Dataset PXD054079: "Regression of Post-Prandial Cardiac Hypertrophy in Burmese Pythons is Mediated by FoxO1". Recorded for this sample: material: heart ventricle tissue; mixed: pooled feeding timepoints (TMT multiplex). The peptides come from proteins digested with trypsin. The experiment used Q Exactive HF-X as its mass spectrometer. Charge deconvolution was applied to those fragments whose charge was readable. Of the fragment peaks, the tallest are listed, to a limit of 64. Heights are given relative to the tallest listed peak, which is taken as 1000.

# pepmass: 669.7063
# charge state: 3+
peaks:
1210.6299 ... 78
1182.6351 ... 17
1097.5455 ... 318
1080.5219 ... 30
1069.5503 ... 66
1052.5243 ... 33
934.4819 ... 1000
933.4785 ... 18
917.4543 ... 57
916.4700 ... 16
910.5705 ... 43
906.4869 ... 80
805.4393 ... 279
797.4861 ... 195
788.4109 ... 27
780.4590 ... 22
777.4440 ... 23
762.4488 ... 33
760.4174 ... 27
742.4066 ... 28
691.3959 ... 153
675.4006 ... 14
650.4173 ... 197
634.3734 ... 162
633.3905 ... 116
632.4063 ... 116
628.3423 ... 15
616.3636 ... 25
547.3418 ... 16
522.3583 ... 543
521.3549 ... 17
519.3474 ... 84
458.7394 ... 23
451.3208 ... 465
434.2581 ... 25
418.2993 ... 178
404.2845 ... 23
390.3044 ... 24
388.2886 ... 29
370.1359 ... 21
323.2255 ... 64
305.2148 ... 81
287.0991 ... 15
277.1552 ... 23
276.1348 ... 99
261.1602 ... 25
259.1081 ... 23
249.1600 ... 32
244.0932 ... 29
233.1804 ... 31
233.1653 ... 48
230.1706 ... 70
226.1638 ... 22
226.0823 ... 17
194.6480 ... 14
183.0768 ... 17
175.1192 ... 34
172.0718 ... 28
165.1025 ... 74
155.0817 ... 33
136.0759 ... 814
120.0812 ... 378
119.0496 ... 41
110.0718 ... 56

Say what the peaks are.
- 451.3208: y1
- 226.1638: y1++
- 522.3583: y2
- 650.4173: y3
- 797.4861: y4
- 910.5705: y5
- 418.2993: b1
- 519.3474: b2
- 634.3734: b3
- 691.3959: b4
- 805.4393: b5
- 934.4819: b6
- 1097.5455: b7
- 1210.6299: b8
- 632.4063: y3-H2O
- 633.3905: y3-NH3
- 780.4590: y4-NH3
- 616.3636: b3-H2O
- 788.4109: b5-NH3
- 916.4700: b6-H2O
- 917.4543: b6-NH3
- 1080.5219: b7-NH3
- 390.3044: a1
- 777.4440: a5
- 906.4869: a6
- 1069.5503: a7
- 1182.6351: a8
- 172.0718: int GN
- 226.0823: int NE-H2O
- 233.1653: int LF-CO
- 244.0932: int NE
- 249.1600: int YL-CO
- 261.1602: int LF
- 276.1348: int FQ
- 277.1552: int YL
- 287.0991: int DGN
- 120.0812: Imm-F
- 136.0759: Imm-Y
- 305.2148: whole tag

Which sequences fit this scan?
[TMTpro]-LTDGNEYLFQAK[TMTpro], 0.99

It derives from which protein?
Spectrin beta chain, non-erythrocytic 1-like (LOC103061397, A0A9F2R9Q0), residues 139 to 150.